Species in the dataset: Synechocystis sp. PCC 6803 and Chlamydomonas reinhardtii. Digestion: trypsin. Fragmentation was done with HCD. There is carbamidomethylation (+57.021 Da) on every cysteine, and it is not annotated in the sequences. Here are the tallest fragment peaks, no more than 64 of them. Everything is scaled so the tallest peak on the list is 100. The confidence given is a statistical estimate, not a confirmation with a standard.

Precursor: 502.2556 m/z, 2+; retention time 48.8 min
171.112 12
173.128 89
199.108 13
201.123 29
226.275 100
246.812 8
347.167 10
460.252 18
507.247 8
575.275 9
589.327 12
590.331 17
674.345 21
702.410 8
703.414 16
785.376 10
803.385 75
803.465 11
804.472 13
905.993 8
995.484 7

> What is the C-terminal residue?
R, arginine.

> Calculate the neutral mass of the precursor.
With 1.00728 as the proton mass, (m/z − 1.00728) × 2 = 1002.497 Da.

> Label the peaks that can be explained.
int. LG 171.112; a2+ 173.128; b2+ 201.123; y3+ 347.167; y4+ 460.252; y5+ 575.275; y6+ 674.345; y7-H2O+ 785.376; y7+ 803.385

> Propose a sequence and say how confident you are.
TVEVDLGDR (confidence 99%)

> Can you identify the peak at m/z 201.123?
That peak, m/z 201.123, is b2+: the first 2 residues (TV), charge 1+.

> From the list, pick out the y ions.
y3, y4, y5, y6 and y7.

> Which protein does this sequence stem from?
3-dehydroquinate synthase, chloroplastic (CHLRE_08g368950v5, A8J463, Chlamydomonas reinhardtii), residues 106 to 114.

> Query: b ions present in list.
b2.